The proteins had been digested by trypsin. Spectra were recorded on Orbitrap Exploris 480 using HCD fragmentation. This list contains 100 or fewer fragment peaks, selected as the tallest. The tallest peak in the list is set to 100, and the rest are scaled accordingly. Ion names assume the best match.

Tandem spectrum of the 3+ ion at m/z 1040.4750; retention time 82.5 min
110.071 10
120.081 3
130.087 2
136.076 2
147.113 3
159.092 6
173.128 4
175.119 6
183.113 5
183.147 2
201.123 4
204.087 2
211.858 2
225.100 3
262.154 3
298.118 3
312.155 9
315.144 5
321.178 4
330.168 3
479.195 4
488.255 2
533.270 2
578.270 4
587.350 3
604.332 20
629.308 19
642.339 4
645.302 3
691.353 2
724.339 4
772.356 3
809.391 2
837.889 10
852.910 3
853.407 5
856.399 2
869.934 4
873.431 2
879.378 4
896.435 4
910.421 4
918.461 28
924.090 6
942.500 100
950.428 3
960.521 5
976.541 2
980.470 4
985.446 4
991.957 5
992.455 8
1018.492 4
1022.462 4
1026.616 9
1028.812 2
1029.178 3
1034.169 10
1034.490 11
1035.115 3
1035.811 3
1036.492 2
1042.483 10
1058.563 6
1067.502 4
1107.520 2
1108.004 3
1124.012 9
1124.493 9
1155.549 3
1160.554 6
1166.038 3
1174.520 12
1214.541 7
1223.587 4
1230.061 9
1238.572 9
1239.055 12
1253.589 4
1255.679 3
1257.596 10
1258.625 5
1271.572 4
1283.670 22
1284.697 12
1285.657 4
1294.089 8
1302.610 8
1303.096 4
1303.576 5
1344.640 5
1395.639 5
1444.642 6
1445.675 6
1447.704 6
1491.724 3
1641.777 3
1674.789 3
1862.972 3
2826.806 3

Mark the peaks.
mz,ion
147.113,y1
321.178,y3
604.332,y6
1067.502,y10
1223.587,y12
724.339,y14^2
809.391,y16^2
852.910,y17^2
910.421,y18^2
991.957,y19^2
1042.483,y20^2
1124.012,y21^2
1174.520,y22^2
1238.572,y23^2
1302.610,y24^2
1395.639,y25^2
201.123,b2
330.168,b3
772.356,b6
873.431,b7
1036.492,b8
130.087,y1-NH3
1166.038,y22-NH3^2
1230.061,y23-NH3^2
1294.089,y24-NH3^2
183.113,b2-H2O
312.155,b3-H2O
856.399,b7-NH3
173.128,a2
1034.490,p-H2O^3
110.071,imm. H
136.076,imm. Y
159.092,imm. W
853.407,y17^2 M+1
992.455,y19^2 M+1

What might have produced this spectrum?
VTEWQQTYTYDSGIHSGVNTC[Methylthio]VPSVSSK
Confidence in the match: very strong, 99%
Next best: -

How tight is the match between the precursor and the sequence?
That is an error of +0.6 ppm, since the calculated m/z is 1040.4743.

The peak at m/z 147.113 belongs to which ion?
m/z 147.113 is identified as y1, representing the last residue (K), charge 1+.

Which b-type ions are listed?
b2, b3, b6, b7 and b8.

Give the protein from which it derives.
Junction plakoglobin (Jup, Q6P0K8), residues 13 to 40.